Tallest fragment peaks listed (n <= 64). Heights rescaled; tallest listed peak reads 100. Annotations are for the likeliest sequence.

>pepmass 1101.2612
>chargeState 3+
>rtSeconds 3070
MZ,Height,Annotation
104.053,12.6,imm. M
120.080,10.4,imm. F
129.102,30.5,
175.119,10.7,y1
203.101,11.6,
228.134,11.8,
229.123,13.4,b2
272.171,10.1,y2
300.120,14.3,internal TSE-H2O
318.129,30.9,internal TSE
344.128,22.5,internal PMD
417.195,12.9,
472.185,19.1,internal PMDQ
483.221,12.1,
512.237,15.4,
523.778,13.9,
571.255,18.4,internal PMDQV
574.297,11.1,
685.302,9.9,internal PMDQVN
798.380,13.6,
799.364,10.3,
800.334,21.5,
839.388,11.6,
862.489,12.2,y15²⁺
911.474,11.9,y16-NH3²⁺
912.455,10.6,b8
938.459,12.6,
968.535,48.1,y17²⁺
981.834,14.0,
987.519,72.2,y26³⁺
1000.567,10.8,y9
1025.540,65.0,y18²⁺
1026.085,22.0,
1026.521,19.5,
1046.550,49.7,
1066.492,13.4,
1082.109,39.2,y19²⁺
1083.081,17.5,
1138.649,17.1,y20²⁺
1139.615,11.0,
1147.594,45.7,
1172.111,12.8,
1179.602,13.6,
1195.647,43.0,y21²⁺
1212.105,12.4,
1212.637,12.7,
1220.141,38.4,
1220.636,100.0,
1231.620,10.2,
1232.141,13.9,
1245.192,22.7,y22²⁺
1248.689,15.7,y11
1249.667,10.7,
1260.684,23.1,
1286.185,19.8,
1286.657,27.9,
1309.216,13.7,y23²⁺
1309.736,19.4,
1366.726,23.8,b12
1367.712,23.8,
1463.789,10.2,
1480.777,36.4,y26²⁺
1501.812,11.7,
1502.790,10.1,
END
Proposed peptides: {"LDIPMDQVNLLNPDFLSKFTSETGKILPR": "secure, 99%"}
Modified residues: none
Elemental formula: C149H241N37O45S
Calculated monoisotopic mass: 3300.7428 Da
Bonds covered: 14 of 28
Precursor neutral mass: 3300.762 Da
Order not shown by the fragments: L1-D2, P4-D6, P13-D14, F15-K18, F19-T20, S21-L27

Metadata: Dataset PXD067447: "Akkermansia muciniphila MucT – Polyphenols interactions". The specimen is from Akkermansia muciniphila ATCC BAA-835. Conditions of this sample: strain: MucT (ATCC BAA-835); material: cells; medium: basal medium; treatment: vehicle control; time: 12 h. The sample was digested using trypsin. Instrument: Orbitrap Exploris 480, HCD.